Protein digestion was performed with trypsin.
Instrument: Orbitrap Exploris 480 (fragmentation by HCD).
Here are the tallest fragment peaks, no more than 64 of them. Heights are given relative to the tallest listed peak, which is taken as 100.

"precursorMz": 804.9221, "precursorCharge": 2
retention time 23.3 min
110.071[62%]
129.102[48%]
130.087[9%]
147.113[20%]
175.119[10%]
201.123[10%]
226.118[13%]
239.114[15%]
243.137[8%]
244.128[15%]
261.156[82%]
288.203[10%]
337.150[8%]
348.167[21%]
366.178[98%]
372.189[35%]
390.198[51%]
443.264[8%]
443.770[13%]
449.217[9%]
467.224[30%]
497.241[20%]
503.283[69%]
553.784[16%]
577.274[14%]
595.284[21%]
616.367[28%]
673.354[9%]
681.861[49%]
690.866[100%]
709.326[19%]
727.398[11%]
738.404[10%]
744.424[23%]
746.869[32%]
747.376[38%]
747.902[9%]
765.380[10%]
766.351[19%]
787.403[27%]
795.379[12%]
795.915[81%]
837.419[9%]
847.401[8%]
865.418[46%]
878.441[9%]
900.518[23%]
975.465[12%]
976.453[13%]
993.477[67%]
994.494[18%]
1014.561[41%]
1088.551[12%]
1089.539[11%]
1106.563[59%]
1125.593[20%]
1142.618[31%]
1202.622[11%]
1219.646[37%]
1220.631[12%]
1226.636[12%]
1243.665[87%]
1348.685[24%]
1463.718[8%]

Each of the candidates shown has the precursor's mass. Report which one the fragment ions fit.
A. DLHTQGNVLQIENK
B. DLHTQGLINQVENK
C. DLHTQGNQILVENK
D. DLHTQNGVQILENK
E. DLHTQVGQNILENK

The answer is D. Series b and y, matched ions: 18 for A, 13 for B, 13 for C, 23 for D and 18 for E.

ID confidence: 99%
What each peak is:
110.071 → imm(H)
129.102 → y1-H2O
130.087 → y1-NH3
147.113 → y1
201.123 → a2
239.114 → internal HT
244.128 → y2-NH3
261.156 → y2
348.167 → b3-H2O
366.178 → b3
372.189 → y3-H2O
390.198 → y3
449.217 → b4-H2O
467.224 → b4
497.241 → b9++
503.283 → y4
553.784 → b10++
577.274 → b5-H2O
595.284 → b5
616.367 → y5
681.861 → y12-H2O++
690.866 → y12++
709.326 → b6
727.398 → y6-NH3
738.404 → y13-H2O++
744.424 → y6
766.351 → b7
795.915 → precursor-H2O++
837.419 → a8
847.401 → b8-H2O
865.418 → b8
900.518 → y8
975.465 → b9-H2O
976.453 → b9-NH3
993.477 → b9
1014.561 → y9
1088.551 → b10-H2O
1089.539 → b10-NH3
1106.563 → b10
1125.593 → y10-NH3
1142.618 → y10
1202.622 → b11-NH3
1219.646 → b11
1226.636 → y11-NH3
1243.665 → y11
1348.685 → b12